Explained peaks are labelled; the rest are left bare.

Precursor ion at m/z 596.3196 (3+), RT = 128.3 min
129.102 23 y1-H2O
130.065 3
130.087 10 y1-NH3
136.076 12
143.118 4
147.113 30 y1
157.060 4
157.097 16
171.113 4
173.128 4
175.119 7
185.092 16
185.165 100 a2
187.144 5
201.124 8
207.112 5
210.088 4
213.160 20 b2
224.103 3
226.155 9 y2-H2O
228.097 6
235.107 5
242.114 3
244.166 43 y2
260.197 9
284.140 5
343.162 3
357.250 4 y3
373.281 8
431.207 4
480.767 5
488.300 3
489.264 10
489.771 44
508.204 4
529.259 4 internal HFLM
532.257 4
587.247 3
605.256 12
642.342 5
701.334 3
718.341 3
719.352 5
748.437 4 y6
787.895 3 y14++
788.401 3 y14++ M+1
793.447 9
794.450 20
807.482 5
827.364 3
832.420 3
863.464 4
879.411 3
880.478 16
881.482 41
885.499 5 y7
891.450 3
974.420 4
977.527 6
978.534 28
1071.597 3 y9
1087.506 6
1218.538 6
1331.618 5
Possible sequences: {"VIGSTEESVHFLMLPK": 0.90}
Mods: none
Elemental formula: C81H131N19O24S
Error: +1.9 ppm
Intensity explained: 39%
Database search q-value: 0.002
From protein: Isoleucine--tRNA ligase, cytoplasmic (iars-1, Q21926)
Organism: Caenorhabditis elegans
Neutral mass: 1785.937 Da
Residues the ladder does not order: V1-I2, G3-E7, S8-V9, F11-M13

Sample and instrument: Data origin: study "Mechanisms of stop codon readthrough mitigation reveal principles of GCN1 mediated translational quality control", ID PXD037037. The study's record names Caenorhabditis elegans and Homo sapiens. Digestion of the proteins employed trypsin. Peptides were fragmented with HCD and the spectra were recorded on Q Exactive HF.